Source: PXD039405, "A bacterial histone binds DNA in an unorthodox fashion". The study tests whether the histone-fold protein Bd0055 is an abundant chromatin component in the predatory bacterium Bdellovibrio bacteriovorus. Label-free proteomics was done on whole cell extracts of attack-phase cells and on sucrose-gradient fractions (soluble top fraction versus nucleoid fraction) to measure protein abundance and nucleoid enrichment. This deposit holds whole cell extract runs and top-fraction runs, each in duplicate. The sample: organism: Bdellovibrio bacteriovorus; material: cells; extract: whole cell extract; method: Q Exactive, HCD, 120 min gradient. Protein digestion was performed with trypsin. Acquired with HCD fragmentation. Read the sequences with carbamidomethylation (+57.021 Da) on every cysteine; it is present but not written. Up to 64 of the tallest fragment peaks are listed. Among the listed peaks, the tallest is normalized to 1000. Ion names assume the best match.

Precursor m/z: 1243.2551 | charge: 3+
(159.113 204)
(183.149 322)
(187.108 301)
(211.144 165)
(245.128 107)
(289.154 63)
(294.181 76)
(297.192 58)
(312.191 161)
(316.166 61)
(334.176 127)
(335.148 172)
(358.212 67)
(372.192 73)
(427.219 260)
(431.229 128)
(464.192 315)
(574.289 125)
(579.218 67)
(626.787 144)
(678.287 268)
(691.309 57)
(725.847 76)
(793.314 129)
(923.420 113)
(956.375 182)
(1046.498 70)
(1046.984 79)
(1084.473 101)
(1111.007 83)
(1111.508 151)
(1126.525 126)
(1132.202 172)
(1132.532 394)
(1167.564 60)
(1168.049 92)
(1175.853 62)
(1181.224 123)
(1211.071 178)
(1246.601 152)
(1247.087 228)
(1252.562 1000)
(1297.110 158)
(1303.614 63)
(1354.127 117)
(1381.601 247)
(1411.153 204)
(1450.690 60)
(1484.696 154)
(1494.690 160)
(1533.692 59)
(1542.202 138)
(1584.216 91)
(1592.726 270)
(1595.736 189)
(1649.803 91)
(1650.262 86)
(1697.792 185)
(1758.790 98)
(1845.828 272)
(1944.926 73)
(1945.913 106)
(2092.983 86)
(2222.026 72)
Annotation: 335.15 = y2 +CR, 464.19 = y3 +E, 579.22 = y4 +D, 678.29 = y5 +V, 793.31 = y6 +D, 956.38 = y7 +Y, 1084.47 = y8 +K, 1252.56 = y10 +PA, 626.79 = y10++, 1381.60 = y11 +E, 691.31 = y11++, 1494.69 = y12 +L, 1595.74 = y13 +T, 1758.79 = y14 +Y, 1845.83 = y15 +S, 923.42 = y15++, 1046.50 = y17++ +FV, 1111.01 = y18++ +E, 1167.56 = y19++ +L, 1211.07 = y20++ +S, 1297.11 = y22++ +TA, 1354.13 = y23++ +N, 1411.15 = y24++ +N, 1484.70 = y25++ +F, 1542.20 = y26++ +D, 1592.73 = y27++ +T, 1697.79 = y29++ +PI, 1132.20 = y29+++, 1181.22 = y30+++ +F, 187.11 = b2 +SV, 334.18 = b3 +F, 431.23 = b4 +P, 1533.69 = y26-NH3++, 1584.22 = y27-NH3++, 316.17 = b3-H2O, 159.11 = a2, 183.15 = internal PI-CO, 211.14 = internal PI, 245.13 = internal FP, 294.18 = internal PIT-H2O, 297.19 = internal PAK, 312.19 = internal PIT, 358.21 = internal FPI, 427.22 = internal PITD, 574.29 = internal PITDF, 1111.51 = y18++ iso1, 1132.53 = y29+++ iso1
Leading candidate: SVFPITDFNNTASLEFVSYTLEPAKYDVDECR, 0.99
Modified residues: only the fixed ones | Calculated monoisotopic mass: 3726.7400 Da | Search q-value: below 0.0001 | Organism: Bdellovibrio bacteriovorus | Order not shown by the fragments: S1-V2, T11-A12, F16-V17, P23-A24, C31-R32